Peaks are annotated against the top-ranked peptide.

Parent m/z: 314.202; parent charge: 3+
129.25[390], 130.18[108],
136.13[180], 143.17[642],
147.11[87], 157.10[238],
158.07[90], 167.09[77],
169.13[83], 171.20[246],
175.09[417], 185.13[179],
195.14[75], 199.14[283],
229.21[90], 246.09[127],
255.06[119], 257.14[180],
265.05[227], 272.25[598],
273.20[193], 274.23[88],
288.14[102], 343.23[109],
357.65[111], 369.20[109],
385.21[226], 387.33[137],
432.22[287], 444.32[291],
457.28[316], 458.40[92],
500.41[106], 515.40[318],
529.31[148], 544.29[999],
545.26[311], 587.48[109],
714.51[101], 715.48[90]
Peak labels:
175.09 → y1 +R
272.25 → y2 +P
457.28 → y4 +GK
229.21 → y4++
544.29 → y5 +S
714.51 → y7 +GL
357.65 → y7++
157.10 → y1-H2O
255.06 → y2-NH3
199.14 → b4++ or a2
458.40 → y4 isotope
545.26 → y5 isotope
Match: LLGLSGKPR (confidence 0.99)
Formula: C42H77N13O11
Calculated mass: 939.5866 Da
Explained intensity: 42%
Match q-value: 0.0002
Measured neutral mass: 939.584 Da

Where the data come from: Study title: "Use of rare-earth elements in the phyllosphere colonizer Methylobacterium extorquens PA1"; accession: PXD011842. The sample was prepared from Methylorubrum extorquens PA1. The peptides result from digestion with trypsin. Fragmentation by HCD; spectra measured on Orbitrap Fusion. Fragment m/z values are accurate only to about 0.5.